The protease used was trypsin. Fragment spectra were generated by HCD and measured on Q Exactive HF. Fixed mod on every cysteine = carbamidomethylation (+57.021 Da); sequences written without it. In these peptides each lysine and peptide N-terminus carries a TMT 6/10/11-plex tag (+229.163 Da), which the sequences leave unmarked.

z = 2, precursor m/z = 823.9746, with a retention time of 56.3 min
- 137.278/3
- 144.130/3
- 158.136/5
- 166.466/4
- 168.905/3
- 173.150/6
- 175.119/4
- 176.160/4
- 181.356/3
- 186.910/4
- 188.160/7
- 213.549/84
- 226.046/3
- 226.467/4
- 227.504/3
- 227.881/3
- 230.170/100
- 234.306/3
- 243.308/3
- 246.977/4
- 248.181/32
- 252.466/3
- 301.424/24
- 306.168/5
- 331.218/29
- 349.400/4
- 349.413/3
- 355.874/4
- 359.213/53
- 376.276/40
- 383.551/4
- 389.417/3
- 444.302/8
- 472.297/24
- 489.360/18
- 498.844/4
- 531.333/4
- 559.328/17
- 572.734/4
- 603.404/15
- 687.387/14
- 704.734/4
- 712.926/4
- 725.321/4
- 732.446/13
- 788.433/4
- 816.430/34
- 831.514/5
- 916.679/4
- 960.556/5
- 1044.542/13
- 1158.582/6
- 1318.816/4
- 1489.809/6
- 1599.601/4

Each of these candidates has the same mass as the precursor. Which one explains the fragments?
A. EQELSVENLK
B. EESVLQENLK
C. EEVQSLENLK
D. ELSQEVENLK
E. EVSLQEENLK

(D)
Matched b and y ions: 9 for A, 7 for B, 7 for C, 13 for D and 7 for E.

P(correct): 0.99
What each peak is:
m/z 230.17: intact tag
m/z 331.22: a1+
m/z 359.21: b1+
m/z 376.28: y1+
m/z 444.30: a2+
m/z 472.30: b2+
m/z 489.36: y2+
m/z 531.33: a3+
m/z 559.33: b3+
m/z 603.40: y3+
m/z 687.39: b4+
m/z 732.45: y4+
m/z 788.43: a5+
m/z 816.43: b5+
m/z 831.51: y5+
m/z 960.56: y6+
m/z 1044.54: b7+
m/z 1158.58: b8+